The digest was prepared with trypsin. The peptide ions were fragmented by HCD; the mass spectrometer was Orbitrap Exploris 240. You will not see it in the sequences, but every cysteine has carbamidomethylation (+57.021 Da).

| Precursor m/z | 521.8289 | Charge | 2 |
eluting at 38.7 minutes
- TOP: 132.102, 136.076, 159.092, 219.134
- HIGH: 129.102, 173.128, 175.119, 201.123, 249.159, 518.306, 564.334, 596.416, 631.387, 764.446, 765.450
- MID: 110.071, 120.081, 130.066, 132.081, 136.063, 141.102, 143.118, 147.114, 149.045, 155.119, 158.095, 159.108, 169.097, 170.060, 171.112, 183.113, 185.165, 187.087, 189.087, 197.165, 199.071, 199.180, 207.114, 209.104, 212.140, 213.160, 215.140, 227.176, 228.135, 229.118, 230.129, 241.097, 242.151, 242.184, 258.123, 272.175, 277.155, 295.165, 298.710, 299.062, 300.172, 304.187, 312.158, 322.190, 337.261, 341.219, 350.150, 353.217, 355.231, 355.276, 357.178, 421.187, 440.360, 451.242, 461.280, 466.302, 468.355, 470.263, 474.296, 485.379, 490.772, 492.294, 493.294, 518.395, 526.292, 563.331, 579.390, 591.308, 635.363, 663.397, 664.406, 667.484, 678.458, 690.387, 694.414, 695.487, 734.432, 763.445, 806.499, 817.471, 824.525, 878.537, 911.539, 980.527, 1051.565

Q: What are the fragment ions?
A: y(1) +L = 132.102 | y(2) +S = 219.134 | b(2) +KL = 242.184 | b(3) +L = 355.276 | b(4) +L = 468.355 | b(5) +Q = 596.416 | b(5) 2+ = 298.710 | b(6) +V = 695.487 | b(7) +E = 824.525 | b(8) +S = 911.539 | y(2)-H2O = 201.123 | b(3)-H2O = 337.261 | b(5)-NH3 = 579.390 | b(6)-NH3 = 678.458 | b(7)-H2O = 806.499 | a(4) = 440.360 | a(6) = 667.484 | internal-LQV = 341.219 | internal-QVE = 357.178 | internal-LQVE = 470.263

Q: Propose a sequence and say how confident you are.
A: KLLLQVESL
P(correct): 0.99

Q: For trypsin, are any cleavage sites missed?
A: Yes: after K1 (1 in all).

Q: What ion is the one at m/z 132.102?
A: The identity of the m/z 132.102 peak is y(1): the last residue (L), charge 1+.

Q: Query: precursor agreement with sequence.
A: Referenced to the computed m/z of 521.8290, the error is -0.1 ppm.